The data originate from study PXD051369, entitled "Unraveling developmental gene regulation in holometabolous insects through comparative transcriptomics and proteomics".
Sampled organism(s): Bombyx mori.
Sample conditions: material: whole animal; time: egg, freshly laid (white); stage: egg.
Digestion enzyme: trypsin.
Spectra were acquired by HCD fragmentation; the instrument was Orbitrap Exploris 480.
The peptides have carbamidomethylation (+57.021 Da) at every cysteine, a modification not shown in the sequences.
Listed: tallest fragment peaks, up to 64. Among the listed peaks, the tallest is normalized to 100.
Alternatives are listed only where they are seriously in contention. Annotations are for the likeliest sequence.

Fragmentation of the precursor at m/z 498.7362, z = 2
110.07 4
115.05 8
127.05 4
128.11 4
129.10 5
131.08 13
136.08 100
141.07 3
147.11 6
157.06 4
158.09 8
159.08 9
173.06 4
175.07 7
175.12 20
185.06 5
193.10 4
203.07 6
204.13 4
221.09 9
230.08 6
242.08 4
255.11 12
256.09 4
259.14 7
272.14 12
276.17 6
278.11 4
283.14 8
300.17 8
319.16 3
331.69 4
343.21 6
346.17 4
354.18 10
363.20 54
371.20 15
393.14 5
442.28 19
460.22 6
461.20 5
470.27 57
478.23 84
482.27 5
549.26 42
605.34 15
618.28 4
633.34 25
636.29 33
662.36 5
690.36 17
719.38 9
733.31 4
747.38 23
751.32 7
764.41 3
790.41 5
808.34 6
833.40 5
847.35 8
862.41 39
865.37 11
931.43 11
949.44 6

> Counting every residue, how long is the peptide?
9 residues in total.

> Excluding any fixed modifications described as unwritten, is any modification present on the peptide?
No, nothing to report.

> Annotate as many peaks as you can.
147.11 y1, 204.13 y2, 319.16 y3, 833.40 y8, 221.09 b2, 129.10 y1-H2O, 193.10 a2, 136.08 immonium Y

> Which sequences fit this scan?
YGTDIQDGK
Chance of being right: 99%
Alternatives: n/a
Likely also present: DRVVYGGNSADSTR/3 at m/z 499.57, with 175.12 y1, 272.14 b2, 276.17 y2, 363.20 y3, 371.20 b3, 470.27 b4, 478.23 y4, 549.26 y5, 633.34 b5, 636.29 y6, 690.36 b6, 747.38 b7